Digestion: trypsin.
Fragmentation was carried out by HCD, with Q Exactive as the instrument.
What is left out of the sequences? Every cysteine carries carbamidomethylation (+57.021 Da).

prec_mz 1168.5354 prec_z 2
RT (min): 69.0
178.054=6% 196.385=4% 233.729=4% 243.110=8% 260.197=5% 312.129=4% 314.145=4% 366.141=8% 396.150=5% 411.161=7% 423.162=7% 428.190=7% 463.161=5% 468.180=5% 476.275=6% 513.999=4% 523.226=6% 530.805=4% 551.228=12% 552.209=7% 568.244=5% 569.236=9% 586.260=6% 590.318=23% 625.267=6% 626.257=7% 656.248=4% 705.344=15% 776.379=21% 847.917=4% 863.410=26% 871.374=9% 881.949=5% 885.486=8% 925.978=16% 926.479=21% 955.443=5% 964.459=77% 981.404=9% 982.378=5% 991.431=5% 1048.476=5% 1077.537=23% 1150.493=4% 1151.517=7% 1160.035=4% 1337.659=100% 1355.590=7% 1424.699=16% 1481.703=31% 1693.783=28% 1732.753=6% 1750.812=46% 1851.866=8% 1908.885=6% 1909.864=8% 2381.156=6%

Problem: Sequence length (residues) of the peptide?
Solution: It contains 24 residues.

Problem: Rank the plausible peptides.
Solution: GANANGTGPDGSPYITSADNSEIK - secure

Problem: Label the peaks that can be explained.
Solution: y12+ 1337.659 | y9+ 964.459 | y17+ 1750.812 | y14+ 1481.703 | y16+ 1693.783 | y8+ 863.410 | y5+ 590.318 | y10+ 1077.537 | y7+ 776.379 | y13+ 1424.699 | y6+ 705.344 | b12-H2O+ 981.404 | b7-NH3+ 569.236 | b3+ 243.110 | y18+ 1851.866 | b8-NH3+ 626.257 | b5+ 428.190 | b15-NH3+ 1355.590 | b5-NH3+ 411.161 | y4+ 476.275 | b8-H2O+ 625.267 | b7+ 586.260 | y19+ 1908.885 | b6-NH3+ 468.180 | y2+ 260.197 | b7-H2O+ 568.244 | b12-NH3+ 982.378 | precursor-NH3++ 1160.035 | b4+ 314.145